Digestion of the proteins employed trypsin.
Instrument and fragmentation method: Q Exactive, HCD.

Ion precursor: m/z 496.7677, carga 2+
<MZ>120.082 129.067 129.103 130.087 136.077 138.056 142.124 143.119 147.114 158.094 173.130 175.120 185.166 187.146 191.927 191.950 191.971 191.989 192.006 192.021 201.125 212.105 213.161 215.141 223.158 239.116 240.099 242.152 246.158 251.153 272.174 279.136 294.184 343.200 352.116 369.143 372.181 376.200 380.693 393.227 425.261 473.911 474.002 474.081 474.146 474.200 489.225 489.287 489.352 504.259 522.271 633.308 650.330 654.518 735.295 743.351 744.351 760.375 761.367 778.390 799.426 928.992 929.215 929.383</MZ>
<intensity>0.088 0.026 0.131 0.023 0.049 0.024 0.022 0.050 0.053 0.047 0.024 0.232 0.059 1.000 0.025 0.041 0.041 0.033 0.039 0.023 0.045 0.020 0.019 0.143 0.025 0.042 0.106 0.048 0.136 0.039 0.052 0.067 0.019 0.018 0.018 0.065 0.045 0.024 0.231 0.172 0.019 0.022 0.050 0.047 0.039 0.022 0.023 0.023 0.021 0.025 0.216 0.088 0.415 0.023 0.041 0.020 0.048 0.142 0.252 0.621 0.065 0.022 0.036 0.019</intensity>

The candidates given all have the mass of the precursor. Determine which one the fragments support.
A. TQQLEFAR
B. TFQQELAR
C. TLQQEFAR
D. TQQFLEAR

Best fit: C
Matched b and y ions per candidate: 4 for A, 2 for B, 8 for C and 2 for D.

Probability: 0.99
Interpreted peaks:
120.08	immonium F
158.09	y1-NH3
175.12	y1
187.15	a2
215.14	b2
242.15	LQ internal
246.16	y2
343.20	b3
376.20	y3-NH3
380.69	y6-H2O++
393.23	y3
504.26	y4-H2O
522.27	y4
633.31	y5-NH3
650.33	y5
760.38	y6-H2O
761.37	y6-NH3
778.39	y6